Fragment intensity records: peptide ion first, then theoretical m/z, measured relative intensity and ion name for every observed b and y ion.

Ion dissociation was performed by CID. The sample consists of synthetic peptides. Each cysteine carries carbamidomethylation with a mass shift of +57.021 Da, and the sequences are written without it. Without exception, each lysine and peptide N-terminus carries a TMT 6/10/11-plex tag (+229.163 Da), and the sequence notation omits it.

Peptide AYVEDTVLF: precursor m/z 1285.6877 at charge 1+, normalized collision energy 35
464.271 0.06 <b2>
563.339 0.09 <b3>
692.382 0.12 <b4>
807.409 0.55 <b5>
908.456 0.41 <b6>
1007.525 0.92 <b7>
1120.609 1.00 <b8>

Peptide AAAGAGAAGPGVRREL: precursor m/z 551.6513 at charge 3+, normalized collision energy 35
301.207 0.10 <b1>
372.244 0.10 <b2>
417.246 0.10 <y3>
442.259 0.10 <y8²⁺>
443.282 0.10 <b3>
500.303 0.40 <b4>
571.340 0.20 <b5>
605.836 0.20 <y13²⁺>
618.854 0.20 <b13²⁺>
628.362 1.00 <b6>
641.355 0.30 <y14²⁺>
676.873 0.60 <y15²⁺>
699.399 0.50 <b7>
770.436 0.40 <b8>
827.457 0.30 <b9>

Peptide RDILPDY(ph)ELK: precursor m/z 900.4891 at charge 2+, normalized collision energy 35
376.276 0.16 <y1>
386.271 0.09 <b1>
489.360 0.12 <y2>
501.298 0.27 <b2>
614.382 0.25 <b3>
618.402 0.02 <y3>
656.313 0.01 <b8²⁺>
727.466 0.49 <b4>
824.519 0.02 <b5>
861.432 1.00 <y4>
939.546 0.77 <b6>
976.459 0.07 <y5>
1073.512 0.60 <y6>
1182.576 0.01 <b7>
1186.596 0.41 <y7>
1299.680 0.22 <y8>
1311.618 0.10 <b8>
1414.707 0.13 <y9>
1424.702 0.08 <b9>

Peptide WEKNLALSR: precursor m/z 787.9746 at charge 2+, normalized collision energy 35
262.151 0.04 <y2>
375.235 0.06 <y3>
416.250 0.15 <b1>
446.272 0.11 <y4>
508.800 0.18 <b4²⁺>
515.832 0.46 <y7²⁺>
545.292 0.32 <b2>
559.356 0.11 <y5>
565.342 0.38 <b5²⁺>
580.353 0.10 <y8²⁺>
600.861 1.00 <b6²⁺>
657.403 0.86 <b7²⁺>
673.399 0.24 <y6>
700.919 0.62 <b8²⁺>
902.550 0.10 <b3>
1016.593 0.17 <b4>
1030.657 0.41 <y7>
1129.677 0.15 <b5>
1159.700 0.29 <y8>
1200.714 0.22 <b6>
1313.798 0.15 <b7>
1400.830 0.38 <b8>

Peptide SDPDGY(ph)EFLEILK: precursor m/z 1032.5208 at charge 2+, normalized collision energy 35
317.202 0.02 <b1>
376.276 0.39 <y1>
432.229 0.97 <b2>
489.360 0.23 <y2>
496.323 0.01 <y6²⁺>
602.444 0.15 <y3>
644.309 0.54 <b4>
682.359 0.04 <y8²⁺>
701.330 0.06 <b5>
710.870 0.03 <y9²⁺>
731.486 0.12 <y4>
768.383 0.24 <y10²⁺>
816.910 0.02 <y11²⁺>
844.570 0.17 <y5>
874.423 0.06 <y12²⁺>
944.360 0.09 <b6>
991.639 0.30 <y6>
1073.403 0.07 <b7>
1120.682 0.04 <y7>
1220.471 0.03 <b8>
1333.555 0.11 <b9>
1363.711 0.02 <y8>
1420.733 0.70 <y9>
1462.598 0.13 <b10>
1535.760 0.09 <y10>
1575.682 0.12 <b11>
1632.812 1.00 <y11>
1688.766 0.10 <b12>

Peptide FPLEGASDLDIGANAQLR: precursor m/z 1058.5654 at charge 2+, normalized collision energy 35
377.239 0.20 <b1>
474.291 0.02 <b2>
487.299 0.02 <y4>
587.375 0.07 <b3>
601.342 0.03 <y5>
672.379 0.03 <y6>
716.418 0.22 <b4>
729.400 0.18 <y7>
765.381 0.01 <y15²⁺>
773.440 0.07 <b5>
842.484 1.00 <y8>
844.477 0.11 <b6>
870.450 0.10 <y17²⁺>
931.509 0.04 <b7>
957.511 0.13 <y9>
1046.536 0.17 <b8>
1070.595 0.40 <y10>
1159.620 0.06 <b9>
1185.622 0.07 <y11>
1272.654 0.15 <y12>
1274.647 0.60 <b10>
1343.691 0.06 <y13>
1387.731 0.08 <b11>
1400.713 0.35 <y14>
1444.752 0.03 <b12>
1515.789 0.03 <b13>
1529.755 0.07 <y15>
1629.832 0.02 <b14>
1642.839 0.02 <y16>
1700.869 0.01 <b15>
1739.892 0.53 <y17>
1828.928 0.01 <b16>
1942.012 0.02 <b17>

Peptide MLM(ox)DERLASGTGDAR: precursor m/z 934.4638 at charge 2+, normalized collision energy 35
566.789 0.06 <y11²⁺>
576.274 0.03 <y6>
621.330 0.03 <b3>
734.343 0.03 <y8>
736.357 0.34 <b4>
811.889 0.14 <b13²⁺>
847.427 1.00 <y9>
865.400 0.06 <b5>
1003.528 0.06 <y10>
1132.571 0.43 <y11>
1622.772 0.46 <b13>
1693.809 0.43 <b14>

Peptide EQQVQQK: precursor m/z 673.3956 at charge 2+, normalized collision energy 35
359.213 0.52 <b1>
376.276 0.59 <y1>
430.264 0.05 <y5²⁺>
487.271 0.57 <b2>
494.293 0.04 <y6²⁺>
504.334 0.39 <y2>
615.330 1.00 <b3>
632.393 0.79 <y3>
714.398 0.68 <b4>
731.461 0.54 <y4>
842.457 0.61 <b5>
859.520 0.54 <y5>
970.516 0.64 <b6>
987.578 0.71 <y6>